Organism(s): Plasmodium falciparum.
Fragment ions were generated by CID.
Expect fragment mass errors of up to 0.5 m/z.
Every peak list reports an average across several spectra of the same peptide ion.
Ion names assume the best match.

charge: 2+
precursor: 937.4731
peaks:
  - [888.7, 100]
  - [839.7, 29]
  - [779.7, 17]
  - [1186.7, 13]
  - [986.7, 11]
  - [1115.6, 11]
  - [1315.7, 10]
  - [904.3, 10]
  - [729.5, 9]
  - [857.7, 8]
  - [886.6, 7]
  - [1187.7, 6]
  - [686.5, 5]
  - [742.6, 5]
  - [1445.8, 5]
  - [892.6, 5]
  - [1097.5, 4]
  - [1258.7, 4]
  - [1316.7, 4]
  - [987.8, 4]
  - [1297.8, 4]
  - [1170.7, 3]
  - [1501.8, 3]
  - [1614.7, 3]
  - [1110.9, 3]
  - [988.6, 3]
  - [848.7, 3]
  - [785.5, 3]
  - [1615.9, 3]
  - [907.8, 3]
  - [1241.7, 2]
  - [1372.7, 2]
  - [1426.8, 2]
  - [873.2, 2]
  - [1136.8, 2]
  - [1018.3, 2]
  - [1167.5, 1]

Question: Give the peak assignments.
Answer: y6 = 729.5 | y7 +K = 857.7 | y8 +E = 986.7 | y9 +E = 1115.6 | y10 +A = 1186.7 | y11 +E = 1315.7 | y13²⁺ +IE = 779.7 | b8 = 888.7 | b11 +EKL = 1258.7 | b12 +N = 1372.7 | b13 +E = 1501.8 | b14 +I = 1614.7 | y7-H2O = 839.7 | y11-H2O = 1297.8 | y12-H2O = 1426.8 | b11-NH3 = 1241.7 | y8 isotope = 987.8 | y10 isotope = 1187.7 | y11 isotope = 1316.7 | b14 isotope = 1615.9

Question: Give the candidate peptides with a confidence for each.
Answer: NSDIEEAEEKLNEILK
Posterior probability: 99%

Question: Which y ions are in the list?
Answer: y6, y7, y8, y9, y10, y11 and y13.

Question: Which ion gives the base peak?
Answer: Peak m/z 888.7 -> b8: the first 8 residues (NSDIEEAE), charge 1+.